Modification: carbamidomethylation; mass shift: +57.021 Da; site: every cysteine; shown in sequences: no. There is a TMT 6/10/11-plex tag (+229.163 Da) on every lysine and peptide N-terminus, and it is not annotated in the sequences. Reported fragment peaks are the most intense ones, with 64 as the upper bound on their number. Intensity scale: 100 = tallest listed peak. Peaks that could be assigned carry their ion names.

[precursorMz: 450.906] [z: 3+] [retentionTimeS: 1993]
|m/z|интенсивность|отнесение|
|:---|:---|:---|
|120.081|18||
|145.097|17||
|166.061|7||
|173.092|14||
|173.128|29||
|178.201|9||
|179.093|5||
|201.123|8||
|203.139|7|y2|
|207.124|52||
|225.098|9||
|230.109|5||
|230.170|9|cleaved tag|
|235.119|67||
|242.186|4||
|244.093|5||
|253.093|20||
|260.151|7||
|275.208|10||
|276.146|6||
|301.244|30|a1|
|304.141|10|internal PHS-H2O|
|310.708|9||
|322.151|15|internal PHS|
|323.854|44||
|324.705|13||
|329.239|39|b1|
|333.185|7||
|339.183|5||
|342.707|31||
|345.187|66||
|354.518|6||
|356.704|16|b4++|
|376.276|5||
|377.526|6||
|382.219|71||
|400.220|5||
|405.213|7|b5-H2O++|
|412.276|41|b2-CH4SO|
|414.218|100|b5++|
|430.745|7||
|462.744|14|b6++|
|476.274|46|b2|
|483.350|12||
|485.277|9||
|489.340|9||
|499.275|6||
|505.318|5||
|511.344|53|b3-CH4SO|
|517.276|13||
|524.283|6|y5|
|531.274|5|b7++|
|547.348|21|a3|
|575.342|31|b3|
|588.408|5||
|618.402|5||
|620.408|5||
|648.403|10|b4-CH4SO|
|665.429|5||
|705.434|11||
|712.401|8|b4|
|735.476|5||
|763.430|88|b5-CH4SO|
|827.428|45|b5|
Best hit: VM[Oxidation]VHDPHSLA
Match confidence: very strong, 99%
Modified residues: oxidation on M2
Formula: C56[13C]4H96N15[15N]O17S
Monoisotopic mass: 1349.6965 Da
Intensity explained: 48%
Bonds covered: 8 of 9
Observed mass: 1349.696 Da

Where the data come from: The biological source of the sample is Mus musculus. The sample: run type: fraction series; material: liver; genotype: Hlcs floxed; time: 24 h fasted; tmt mix: eGFP-injected control and iCre-injected Hlcs liver knockout; fraction: 18. Proteins were digested with trypsin. Instrument: Orbitrap Fusion Lumos, HCD.